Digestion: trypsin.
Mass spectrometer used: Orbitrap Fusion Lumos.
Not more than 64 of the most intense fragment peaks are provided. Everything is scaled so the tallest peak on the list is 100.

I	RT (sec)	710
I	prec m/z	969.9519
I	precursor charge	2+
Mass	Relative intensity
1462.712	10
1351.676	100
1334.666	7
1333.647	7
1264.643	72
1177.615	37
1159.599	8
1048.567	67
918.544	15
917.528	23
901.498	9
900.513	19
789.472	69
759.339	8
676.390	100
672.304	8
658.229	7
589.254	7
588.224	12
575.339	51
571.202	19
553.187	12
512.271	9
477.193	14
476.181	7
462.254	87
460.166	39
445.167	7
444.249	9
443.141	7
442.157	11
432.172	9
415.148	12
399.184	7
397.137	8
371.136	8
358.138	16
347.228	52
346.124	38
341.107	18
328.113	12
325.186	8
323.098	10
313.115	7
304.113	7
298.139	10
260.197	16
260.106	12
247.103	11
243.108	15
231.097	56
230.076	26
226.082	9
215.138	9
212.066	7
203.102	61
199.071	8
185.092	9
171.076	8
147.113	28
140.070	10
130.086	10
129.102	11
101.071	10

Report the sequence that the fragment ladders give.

A neutral mass of 1937.889 Da follows from the precursor at m/z 969.9519 with charge 2+.

Take water plus a proton (19.018) as the start and read the y series from the C-terminus:
y1 147.113: +128.095 = K
y2 260.197: +113.084 = L/I
y3 347.228: +87.031 = S
y4 462.254: +115.026 = D
y5 575.339: +113.085 = L/I
y6 676.390: +101.051 = T
y7 789.472: +113.082 = L/I
y8 917.528: +128.056 = Q
y9 1048.567: +131.039 = M
y10 1177.615: +129.048 = E
y11 1264.643: +87.028 = S
y12 1351.676: +87.033 = S
MH+ exceeds the last y ion by 587.22, corresponding to a gap that this step does not resolve

b ladder as read from the N-terminus, with a proton (1.007) as the base:
b2 231.097: +230.090 = a gap that could be E + T, or M + V
b3 346.124: +115.027 = D
b4 460.166: +114.042 = N
b5 588.224: +128.058 = Q

Result: [230.090 Da]DNQSSEMQLTLDSLK, incomplete where a mass is shown. L stands for leucine or isoleucine, which have the same mass.

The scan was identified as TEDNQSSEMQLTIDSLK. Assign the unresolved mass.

230.090 = TE (calculated 230.090)
Whole peptide: calculated 1937.889 Da, measured 1937.889.

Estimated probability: 0.99
Fragment matches:
101.071,imm Q
129.102,y1-H2O
130.086,y1-NH3
147.113,y1
203.102,a2
215.138,LT internal
230.076,DN internal
231.097,b2
243.108,NQ internal
260.106,MQ internal
260.197,y2
304.113,SSE internal
328.113,b3-H2O
346.124,b3
347.228,y3
358.138,DNQ internal
432.172,a4
442.157,b4-H2O
443.141,b4-NH3
444.249,y4-H2O
445.167,DNQS internal
460.166,b4
462.254,y4
476.181,SEMQ internal
571.202,b5-NH3
575.339,y5
588.224,b5
658.229,b6-NH3
676.390,y6
789.472,y7
917.528,y8
1048.567,y9
1159.599,y10-H2O
1177.615,y10
1264.643,y11
1351.676,y12
1462.712,y13-NH3